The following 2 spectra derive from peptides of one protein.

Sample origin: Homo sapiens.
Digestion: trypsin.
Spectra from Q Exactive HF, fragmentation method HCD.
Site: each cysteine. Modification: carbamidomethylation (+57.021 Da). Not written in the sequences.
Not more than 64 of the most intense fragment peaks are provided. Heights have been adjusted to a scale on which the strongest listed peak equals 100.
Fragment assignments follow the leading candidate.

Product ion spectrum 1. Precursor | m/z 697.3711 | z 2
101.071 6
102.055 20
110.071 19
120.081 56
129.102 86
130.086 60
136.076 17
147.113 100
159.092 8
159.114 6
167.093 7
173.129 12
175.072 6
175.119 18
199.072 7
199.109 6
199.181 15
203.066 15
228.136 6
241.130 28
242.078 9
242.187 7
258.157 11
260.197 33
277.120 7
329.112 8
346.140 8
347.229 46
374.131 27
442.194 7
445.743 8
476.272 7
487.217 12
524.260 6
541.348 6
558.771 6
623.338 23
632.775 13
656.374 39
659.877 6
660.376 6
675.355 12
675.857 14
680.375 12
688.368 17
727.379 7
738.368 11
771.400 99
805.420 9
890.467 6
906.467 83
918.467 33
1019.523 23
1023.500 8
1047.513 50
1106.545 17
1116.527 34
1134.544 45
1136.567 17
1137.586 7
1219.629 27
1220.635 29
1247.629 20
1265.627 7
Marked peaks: 102.055 imm E | 120.081 imm F | 129.102 y1-18 | 130.086 y1-17 | 147.113 y1 | 241.130 b2-17 | 242.187 y2-18 | 258.157 b2 | 260.197 y2 | 277.120 int FE | 347.229 y3 | 476.272 y4 | 524.260 b9^2+ | 541.348 b5 | 558.771 b10-18^2+ | 623.338 y5 | 656.374 b6 | 688.368 parent-18^2+ | 738.368 y6 | 771.400 b7 | 918.467 b8 | 1019.523 a9 | 1023.500 y9 | 1047.513 b9 | 1106.545 a10 | 1116.527 b10-18 | 1134.544 b10 | 1219.629 a11 | 1220.635 a11 iso1 | 1247.629 b11
Best match: TRLGLDDFESLK
Confidence in the match: almost certain, 99%

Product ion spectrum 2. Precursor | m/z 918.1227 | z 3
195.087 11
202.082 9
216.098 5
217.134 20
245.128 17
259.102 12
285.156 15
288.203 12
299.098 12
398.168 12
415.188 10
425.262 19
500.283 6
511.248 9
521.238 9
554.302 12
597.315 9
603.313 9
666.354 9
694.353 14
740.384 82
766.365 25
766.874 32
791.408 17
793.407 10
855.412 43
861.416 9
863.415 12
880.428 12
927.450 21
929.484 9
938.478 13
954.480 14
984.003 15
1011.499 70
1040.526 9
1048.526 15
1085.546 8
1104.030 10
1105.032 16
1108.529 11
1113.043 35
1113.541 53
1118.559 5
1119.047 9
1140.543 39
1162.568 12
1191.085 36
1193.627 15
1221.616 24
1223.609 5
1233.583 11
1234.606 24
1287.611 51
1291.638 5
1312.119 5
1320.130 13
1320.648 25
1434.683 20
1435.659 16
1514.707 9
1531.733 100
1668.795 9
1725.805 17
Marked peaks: 195.087 int GH | 202.082 int NS | 217.134 int PF-28 | 245.128 int PF | 259.102 int GNS | 285.156 b3 | 288.203 y2 | 425.262 y3 | 511.248 b6-17 | 521.238 int PFFE | 554.302 y4 | 740.384 y5 | 766.365 y12^2+ | 855.412 y6 | 861.416 y22^3+ | 863.415 y14^2+ | 880.428 y23^3+ | 927.450 y15^2+ | 954.480 y7 | 984.003 y16^2+ | 1011.499 y8 | 1048.526 y17^2+ | 1104.030 y18-18^2+ | 1113.043 y18^2+ | 1113.541 y18^2+ iso1 | 1140.543 y9 | 1162.568 y19^2+ | 1191.085 y20^2+ | 1193.627 a12 | 1221.616 b12 | 1234.606 y21^2+ | 1287.611 y10 | 1291.638 y22^2+ | 1320.130 y23^2+ | 1434.683 y11 | 1514.707 y12-17 | 1531.733 y12 | 1668.795 y13 | 1725.805 y14
Best match: IGNSGVEEIKGHPFFEGVDWEHIR
Confidence in the match: almost certain, 99%

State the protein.
Serine/threonine-protein kinase 38-like (STK38L, Q9Y2H1).

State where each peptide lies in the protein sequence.
TRLGLDDFESLK (83-94), IGNSGVEEIKGHPFFEGVDWEHIR (369-392).

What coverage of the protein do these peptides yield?
The peptides cover 36 of the 464 residues, i.e. 8%.